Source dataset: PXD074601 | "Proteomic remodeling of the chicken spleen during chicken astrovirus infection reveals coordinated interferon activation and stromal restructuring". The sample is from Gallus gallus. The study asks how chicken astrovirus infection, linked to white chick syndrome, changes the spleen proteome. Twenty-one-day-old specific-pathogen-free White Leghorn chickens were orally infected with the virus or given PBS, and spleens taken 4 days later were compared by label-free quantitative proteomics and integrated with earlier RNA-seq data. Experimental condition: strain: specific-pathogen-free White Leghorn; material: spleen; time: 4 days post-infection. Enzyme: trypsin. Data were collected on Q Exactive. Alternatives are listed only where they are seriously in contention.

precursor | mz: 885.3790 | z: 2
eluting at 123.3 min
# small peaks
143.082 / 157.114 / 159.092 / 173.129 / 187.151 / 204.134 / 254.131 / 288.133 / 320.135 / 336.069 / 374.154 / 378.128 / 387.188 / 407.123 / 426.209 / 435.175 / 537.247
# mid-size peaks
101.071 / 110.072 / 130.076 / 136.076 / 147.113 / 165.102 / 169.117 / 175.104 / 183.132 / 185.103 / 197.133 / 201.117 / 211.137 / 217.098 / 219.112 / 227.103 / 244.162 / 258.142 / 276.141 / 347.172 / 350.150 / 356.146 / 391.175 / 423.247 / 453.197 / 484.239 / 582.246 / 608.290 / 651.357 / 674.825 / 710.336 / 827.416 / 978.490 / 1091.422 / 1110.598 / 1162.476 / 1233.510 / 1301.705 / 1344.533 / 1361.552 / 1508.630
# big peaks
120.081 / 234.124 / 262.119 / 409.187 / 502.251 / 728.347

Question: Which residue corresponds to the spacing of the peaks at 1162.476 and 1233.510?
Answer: Gap 71.034: alanine (A), residue mass 71.037.

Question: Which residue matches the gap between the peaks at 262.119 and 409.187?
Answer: The gap amounts to 147.068; the matching residue is phenylalanine (F) at residue mass 147.068.

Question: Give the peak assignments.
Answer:
y1	147.11
y4	502.25
y6	728.35
y7	827.42
y10	1162.48
y11	1233.51
y13	1508.63
b2	262.12
b3	409.19
b4	537.25
y2-H2O	258.14
y3-H2O	387.19
y4-H2O	484.24
y6-H2O	710.34
b3-H2O	391.18
a2	234.12
internal AA	143.08
internal PE	227.10
internal AC[+45.9877]D	336.07
internal FQA	347.17
internal EPE	356.15
internal PEPE	453.20
immonium Q	101.07
immonium F	120.08

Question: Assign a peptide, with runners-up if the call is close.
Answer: NFFQAAC[+45.9877]DVPEPEEK
ID confidence: 99%

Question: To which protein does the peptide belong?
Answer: IQ motif containing GTPase activating protein 2 (IQGAP2, A0A8V0Y7K9), residues 1260 to 1274.

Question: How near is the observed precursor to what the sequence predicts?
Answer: Using the theoretical m/z of 885.3791, one obtains an error of -0.1 ppm.

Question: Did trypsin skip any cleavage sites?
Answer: No missed sites.